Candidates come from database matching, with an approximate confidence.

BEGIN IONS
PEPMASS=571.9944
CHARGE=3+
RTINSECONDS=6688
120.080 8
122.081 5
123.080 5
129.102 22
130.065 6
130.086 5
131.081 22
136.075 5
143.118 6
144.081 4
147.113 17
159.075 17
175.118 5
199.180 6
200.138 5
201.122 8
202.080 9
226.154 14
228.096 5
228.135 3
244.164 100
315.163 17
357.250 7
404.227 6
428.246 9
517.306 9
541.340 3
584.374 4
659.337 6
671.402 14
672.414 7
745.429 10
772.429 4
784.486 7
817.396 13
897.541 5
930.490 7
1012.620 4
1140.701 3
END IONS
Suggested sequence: ASSTNLKDILSNLIPK, very strong
Calculated monoisotopic mass: 1712.9672 Da
Error: -3.4 ppm
Backbone bonds with an ion: 10 of 15
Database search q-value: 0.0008
Observed mass: 1712.961 Da
Ions assigned: 244.16 = y(2) | 129.10 = y(1)-H2O | 131.08 = a(2) | 315.16 = int. LSN | 159.08 = b(2) | 147.11 = y(1) | 671.40 = y(6) | 226.15 = y(2)-H2O | 817.40 = b(8) | 202.08 = int. SN | 428.25 = int. ILSN | 201.12 = int. LS | 930.49 = b(9) | 784.49 = y(7) | 357.25 = y(3) | 228.10 = b(3)-H2O | 130.09 = y(1)-NH3 | 200.14 = int. NL-CO | 1012.62 = y(9) | 584.37 = y(5) | 1140.70 = y(10) | 228.14 = int. NL

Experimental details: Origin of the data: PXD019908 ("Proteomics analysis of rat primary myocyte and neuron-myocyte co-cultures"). Sample organism: Rattus norvegicus. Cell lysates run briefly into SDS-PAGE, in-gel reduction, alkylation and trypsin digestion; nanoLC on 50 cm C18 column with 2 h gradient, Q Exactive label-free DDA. Protein digestion was performed with trypsin. The instrument in this experiment was Q Exactive.